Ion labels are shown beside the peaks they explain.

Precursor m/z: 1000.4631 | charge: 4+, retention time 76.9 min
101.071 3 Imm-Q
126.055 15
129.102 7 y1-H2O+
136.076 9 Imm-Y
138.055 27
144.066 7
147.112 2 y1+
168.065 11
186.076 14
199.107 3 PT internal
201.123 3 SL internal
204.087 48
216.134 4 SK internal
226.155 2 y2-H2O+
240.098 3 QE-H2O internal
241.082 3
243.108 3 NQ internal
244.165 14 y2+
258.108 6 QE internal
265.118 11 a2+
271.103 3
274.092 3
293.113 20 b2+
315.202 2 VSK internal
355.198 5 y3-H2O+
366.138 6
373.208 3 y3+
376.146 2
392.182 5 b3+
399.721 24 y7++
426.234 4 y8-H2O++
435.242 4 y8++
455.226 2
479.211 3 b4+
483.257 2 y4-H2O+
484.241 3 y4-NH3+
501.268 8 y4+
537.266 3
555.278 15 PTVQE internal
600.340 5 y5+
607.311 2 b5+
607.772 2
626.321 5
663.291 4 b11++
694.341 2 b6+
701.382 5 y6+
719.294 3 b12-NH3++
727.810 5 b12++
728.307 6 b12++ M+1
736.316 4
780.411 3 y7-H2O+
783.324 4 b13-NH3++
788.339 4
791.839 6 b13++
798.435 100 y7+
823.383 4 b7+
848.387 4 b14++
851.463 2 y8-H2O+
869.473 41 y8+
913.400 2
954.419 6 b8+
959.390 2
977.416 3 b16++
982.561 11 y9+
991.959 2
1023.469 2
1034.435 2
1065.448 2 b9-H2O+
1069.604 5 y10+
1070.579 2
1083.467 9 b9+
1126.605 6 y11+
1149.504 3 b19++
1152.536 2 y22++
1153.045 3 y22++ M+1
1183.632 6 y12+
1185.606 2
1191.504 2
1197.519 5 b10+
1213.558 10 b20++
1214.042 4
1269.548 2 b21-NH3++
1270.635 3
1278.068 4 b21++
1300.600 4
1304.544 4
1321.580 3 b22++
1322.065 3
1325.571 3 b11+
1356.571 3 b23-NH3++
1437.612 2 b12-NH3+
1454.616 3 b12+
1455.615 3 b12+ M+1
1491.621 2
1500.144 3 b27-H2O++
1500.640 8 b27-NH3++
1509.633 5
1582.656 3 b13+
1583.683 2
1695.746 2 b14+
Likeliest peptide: YEVSKSEMENQEQIEESKEQESSSGGSLAPTVQEPK (almost certain, 99%)
Modified residues: none | Formula: C165H264N44O69S | Error: +0.3 ppm | Explained intensity: 70% | Bond coverage: 30 of 35 | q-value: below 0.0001 | From protein: Protein disulfide-isomerase TMX3 (Tmx3, Q8BXZ1) | Taxon: Mus musculus | Stretches of unproven order: Y1-E2, S17-E19

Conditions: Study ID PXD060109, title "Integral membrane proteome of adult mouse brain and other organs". Species sampled: Mus musculus. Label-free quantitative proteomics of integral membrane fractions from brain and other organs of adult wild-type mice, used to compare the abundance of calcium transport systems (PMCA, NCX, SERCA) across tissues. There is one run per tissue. The sample: genotype: wild type; material: intestine; extract: integral membrane fraction (carbonate-extracted); time: adult. Proteins were digested with trypsin.